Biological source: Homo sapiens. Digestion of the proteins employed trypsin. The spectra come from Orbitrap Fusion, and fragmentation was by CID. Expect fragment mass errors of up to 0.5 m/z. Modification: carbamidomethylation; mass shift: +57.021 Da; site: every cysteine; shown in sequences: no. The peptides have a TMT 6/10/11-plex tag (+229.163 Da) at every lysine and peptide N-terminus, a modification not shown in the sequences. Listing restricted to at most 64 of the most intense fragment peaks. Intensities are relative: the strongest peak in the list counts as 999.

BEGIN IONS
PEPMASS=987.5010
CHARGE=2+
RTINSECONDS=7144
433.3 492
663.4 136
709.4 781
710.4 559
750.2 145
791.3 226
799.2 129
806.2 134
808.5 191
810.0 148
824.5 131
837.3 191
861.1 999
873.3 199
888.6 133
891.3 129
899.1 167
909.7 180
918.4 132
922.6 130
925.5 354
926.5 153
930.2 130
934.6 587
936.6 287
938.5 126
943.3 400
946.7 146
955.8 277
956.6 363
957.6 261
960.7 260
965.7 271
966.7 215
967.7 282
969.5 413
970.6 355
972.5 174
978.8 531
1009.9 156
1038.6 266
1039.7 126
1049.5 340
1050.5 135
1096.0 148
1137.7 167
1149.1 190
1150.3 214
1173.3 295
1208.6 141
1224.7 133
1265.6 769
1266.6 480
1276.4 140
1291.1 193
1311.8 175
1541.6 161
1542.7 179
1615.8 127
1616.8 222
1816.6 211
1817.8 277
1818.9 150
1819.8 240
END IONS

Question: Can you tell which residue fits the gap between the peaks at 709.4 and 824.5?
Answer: The gap comes to 115.1. The residue that fits is aspartate (D), residue mass 115.0.

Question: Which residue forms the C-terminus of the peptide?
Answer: Lysine [K].

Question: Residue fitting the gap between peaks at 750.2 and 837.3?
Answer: The gap is 87.1, which matches serine (S), residue mass 87.0.

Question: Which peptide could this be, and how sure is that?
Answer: ESCGSSVLTDFEGK (confident, 99%)

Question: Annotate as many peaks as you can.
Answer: 433.3 is y2+, 663.4 is b4+, 709.4 is y4+, 750.2 is b5+, 808.5 is y13++, 824.5 is y5+, 837.3 is b6+, 918.4 is b7-H2O+, 925.5 is y6+, 926.5 is y6+ iso1, 978.8 is p-H2O++, 1038.6 is y7+, 1039.7 is y7+ iso1, 1049.5 is b8+, 1050.5 is b8+ iso1, 1137.7 is y8+, 1224.7 is y9+, 1265.6 is b10+, 1266.6 is b10+ iso1, 1311.8 is y10+, 1541.6 is b12+, 1542.7 is b12+ iso1, 1615.8 is y13+

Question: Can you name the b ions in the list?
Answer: b4, b5, b6, b8, b10 and b12.

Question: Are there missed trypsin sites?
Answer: Missed cleavages: none.

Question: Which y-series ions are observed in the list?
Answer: y2, y4, y5, y6, y7, y8, y9, y10 and y13.

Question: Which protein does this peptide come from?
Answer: Zinc finger protein 185 (ZNF185, O15231), residues 464 to 477.